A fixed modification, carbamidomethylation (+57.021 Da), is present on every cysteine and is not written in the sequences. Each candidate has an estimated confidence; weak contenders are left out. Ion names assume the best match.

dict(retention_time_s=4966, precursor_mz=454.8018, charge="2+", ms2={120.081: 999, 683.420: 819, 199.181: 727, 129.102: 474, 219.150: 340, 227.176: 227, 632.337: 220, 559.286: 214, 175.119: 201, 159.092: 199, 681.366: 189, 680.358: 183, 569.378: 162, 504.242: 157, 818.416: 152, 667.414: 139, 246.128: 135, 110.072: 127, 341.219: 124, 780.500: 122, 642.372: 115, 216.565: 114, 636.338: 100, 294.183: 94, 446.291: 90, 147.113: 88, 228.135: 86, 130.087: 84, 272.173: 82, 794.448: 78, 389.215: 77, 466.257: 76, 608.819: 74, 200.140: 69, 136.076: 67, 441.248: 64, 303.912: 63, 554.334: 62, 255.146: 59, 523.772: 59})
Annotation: {"Imm-F": 120.081, "y1-H2O": 129.102, "y1-NH3": 130.087, "y1": 147.113, "y2": 294.183, "y3": 441.248, "prec-NH3(2+)": 446.291, "y4": 554.334, "y5": 667.414, "y6": 780.500}
Possible sequences: {"KLILFFK": "99%"}
Modified residues: none
Molecular formula: C48H77N9O8
Calculated monoisotopic mass: 907.5895 Da
Mass error: -0.5 ppm
Backbone bonds with an ion: 6 of 6
Protein's organism: Mus musculus
Neutral mass: 907.589 Da
Order not fixed by the main ion series: none
Probable co-eluting peptide: FVADLWKDVDR (3+, m/z 455.24): y1 175.119, y3 389.215, y4 504.242, y5 632.337, y6 818.416

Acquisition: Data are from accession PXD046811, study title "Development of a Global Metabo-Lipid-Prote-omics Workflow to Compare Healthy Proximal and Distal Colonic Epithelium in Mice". Sample from Mus musculus. The sample: genotype: wild type; health: healthy. enzyme=trypsin. Instrument = Q Exactive HF-X; fragmentation = HCD.